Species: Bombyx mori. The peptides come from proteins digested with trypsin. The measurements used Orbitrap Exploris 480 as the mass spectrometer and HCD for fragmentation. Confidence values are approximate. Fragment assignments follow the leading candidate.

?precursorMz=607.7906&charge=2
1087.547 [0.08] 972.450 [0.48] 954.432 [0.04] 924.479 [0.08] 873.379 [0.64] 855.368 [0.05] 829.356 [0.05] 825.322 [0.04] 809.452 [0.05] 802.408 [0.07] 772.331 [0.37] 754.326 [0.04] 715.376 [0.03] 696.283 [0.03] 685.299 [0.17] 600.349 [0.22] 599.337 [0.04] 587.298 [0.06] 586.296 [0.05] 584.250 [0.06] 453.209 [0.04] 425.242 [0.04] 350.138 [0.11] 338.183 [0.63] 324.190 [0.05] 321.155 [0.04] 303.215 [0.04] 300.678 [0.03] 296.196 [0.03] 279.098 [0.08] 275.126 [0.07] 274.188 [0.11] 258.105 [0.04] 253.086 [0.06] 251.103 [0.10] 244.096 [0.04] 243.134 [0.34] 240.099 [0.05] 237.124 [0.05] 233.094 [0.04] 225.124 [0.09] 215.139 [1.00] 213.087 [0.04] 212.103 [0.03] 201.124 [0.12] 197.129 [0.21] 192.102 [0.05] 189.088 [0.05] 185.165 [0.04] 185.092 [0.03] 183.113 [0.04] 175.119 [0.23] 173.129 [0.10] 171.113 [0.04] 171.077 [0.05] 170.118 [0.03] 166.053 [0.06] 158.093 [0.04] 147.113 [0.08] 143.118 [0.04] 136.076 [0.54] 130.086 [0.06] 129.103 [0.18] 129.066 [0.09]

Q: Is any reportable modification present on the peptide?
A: Modifications to report: none.

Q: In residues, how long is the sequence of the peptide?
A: 10 residues long.

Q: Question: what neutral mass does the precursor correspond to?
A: Neutral mass = 2 × (m/z − 1.00728) = 1213.567 Da.

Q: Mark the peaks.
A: {"175.12": "y(1)", "338.18": "y(2)", "453.21": "y(3)", "584.25": "y(4)", "685.30": "y(5)", "772.33": "y(6)", "873.38": "y(7)", "972.45": "y(8)", "243.13": "b(2)", "158.09": "y(1)-NH3", "321.16": "y(2)-NH3", "754.33": "y(6)-H2O", "855.37": "y(7)-H2O", "954.43": "y(8)-H2O", "225.12": "b(2)-H2O", "324.19": "b(3)-H2O", "425.24": "b(4)-H2O", "215.14": "a(2)", "171.08": "TS-H2O internal", "173.13": "VT-CO internal", "183.11": "VT-H2O internal", "189.09": "TS internal", "201.12": "VT internal", "233.09": "TM internal", "251.10": "DY-CO internal", "279.10": "DY internal", "136.08": "imm. Y"}

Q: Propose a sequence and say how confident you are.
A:
- EIVTSTMDYR | 99%

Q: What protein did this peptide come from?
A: unspecific monooxygenase (CYP9G3, B1AAB3), residues 249 to 258.

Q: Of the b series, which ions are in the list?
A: b2.

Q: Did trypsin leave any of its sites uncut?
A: None present.

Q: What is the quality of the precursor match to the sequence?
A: The m/z should be 607.7897 in theory, so the error is +1.4 ppm.